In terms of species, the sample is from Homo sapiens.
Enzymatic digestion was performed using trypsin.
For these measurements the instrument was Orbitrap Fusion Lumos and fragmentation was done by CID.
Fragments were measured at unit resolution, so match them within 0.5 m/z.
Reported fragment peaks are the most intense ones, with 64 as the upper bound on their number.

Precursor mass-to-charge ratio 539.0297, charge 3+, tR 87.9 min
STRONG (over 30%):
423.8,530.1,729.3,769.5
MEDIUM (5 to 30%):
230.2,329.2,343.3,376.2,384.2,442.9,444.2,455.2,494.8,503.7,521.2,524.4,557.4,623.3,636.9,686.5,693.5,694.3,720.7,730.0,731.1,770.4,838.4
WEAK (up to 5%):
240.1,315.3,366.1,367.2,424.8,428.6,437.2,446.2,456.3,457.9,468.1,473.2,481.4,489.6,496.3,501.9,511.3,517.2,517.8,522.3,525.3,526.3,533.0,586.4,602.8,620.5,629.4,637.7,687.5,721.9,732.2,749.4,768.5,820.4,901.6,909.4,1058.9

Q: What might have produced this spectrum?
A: (tmt)-ITIPDIK(tmt)K(tmt) (prob. 0.99)

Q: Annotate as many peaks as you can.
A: 343.3 b1, 423.8 y3^2, 444.2 b2, 481.4 y4^2, 521.2 y5-H2O^2, 530.1 y5^2, 557.4 b3, 586.4 y6^2, 620.5 b7^2, 636.9 y7^2, 769.5 b5, 770.4 b5 isotope

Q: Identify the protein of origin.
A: Serine/threonine-protein kinase Chk1 (CHEK1, O14757), residues 254 to 261.

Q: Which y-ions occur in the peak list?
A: y3, y4, y5, y6 and y7.